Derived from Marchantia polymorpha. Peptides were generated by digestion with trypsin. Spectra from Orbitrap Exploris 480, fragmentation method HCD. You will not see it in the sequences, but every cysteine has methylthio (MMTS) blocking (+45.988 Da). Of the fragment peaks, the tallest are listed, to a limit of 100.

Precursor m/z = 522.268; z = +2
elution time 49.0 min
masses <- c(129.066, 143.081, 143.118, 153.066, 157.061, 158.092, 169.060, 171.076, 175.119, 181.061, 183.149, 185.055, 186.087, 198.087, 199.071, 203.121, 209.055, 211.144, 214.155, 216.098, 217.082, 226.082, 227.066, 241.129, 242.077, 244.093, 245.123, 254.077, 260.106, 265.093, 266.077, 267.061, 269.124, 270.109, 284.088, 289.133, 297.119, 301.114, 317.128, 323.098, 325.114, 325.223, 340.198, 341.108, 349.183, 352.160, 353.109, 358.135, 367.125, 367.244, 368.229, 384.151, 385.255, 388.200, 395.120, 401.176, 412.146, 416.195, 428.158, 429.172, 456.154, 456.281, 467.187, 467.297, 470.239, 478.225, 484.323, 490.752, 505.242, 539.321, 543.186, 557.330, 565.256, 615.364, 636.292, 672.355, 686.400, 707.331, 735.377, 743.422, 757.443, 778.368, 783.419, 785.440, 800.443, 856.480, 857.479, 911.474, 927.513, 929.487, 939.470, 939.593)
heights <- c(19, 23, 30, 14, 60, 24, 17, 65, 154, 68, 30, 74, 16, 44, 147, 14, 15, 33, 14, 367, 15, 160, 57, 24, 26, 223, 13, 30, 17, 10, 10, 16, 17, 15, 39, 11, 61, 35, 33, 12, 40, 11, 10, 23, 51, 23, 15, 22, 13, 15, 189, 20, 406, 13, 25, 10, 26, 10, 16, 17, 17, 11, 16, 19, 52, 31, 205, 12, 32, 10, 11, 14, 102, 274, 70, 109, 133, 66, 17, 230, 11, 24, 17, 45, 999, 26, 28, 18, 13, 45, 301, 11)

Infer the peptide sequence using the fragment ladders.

The 2+ precursor at m/z 522.268 corresponds to a neutral mass of 1042.521 Da.

The y ladder begins at 19.018 (water plus a proton) and is read from the C-terminus:
y1 175.119: +156.101 = R
y3 385.255: +210.136 = a gap, perhaps L/I + P
y4 484.323: +99.068 = V
y5 615.364: +131.041 = M
y6 686.400: +71.036 = A
y7 743.422: +57.022 = G
y8 800.443: +57.021 = G
y9 929.487: +129.044 = E
Last y ion to MH+: 114.04 = N

b series read N-terminus first; origin at a proton (1.007):
b2 244.093: +243.086 = a gap, perhaps D + Q, or E + N, or G + W
b3 301.114: +57.021 = G
b4 358.135: +57.021 = G
b5 429.172: +71.037 = A

The steps fix NEGGAMV(210.136 Da)R, where a mass stands for residues that they leave open.

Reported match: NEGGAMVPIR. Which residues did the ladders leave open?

Gap 210.136 -> PI (210.137)
Whole peptide: calculated 1042.523 Da, measured 1042.521.

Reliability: secure, 99%
Peak labels: int(GA) at 129.066 | y(1)-NH3 at 158.092 | y(1) at 175.119 | int(PI-CO) at 183.149 | int(GGA) at 186.087 | int(PI) at 211.144 | a(2) at 216.098 | b(2)-H2O at 226.082 | b(2)-NH3 at 227.066 | b(2) at 244.093 | int(GAM) at 260.106 | b(3)-NH3 at 284.088 | b(3) at 301.114 | int(GGAM) at 317.128 | b(4)-NH3 at 341.108 | b(4) at 358.135 | y(3)-H2O at 367.244 | y(3)-NH3 at 368.229 | y(3) at 385.255 | a(5) at 401.176 | b(5)-NH3 at 412.146 | b(5) at 429.172 | y(4)-NH3 at 467.297 | y(4) at 484.323 | b(6)-NH3 at 543.186 | y(5) at 615.364 | y(6) at 686.400 | y(7) at 743.422 | y(8)-NH3 at 783.419 | y(8) at 800.443 | y(9)-H2O at 911.474 | y(9) at 929.487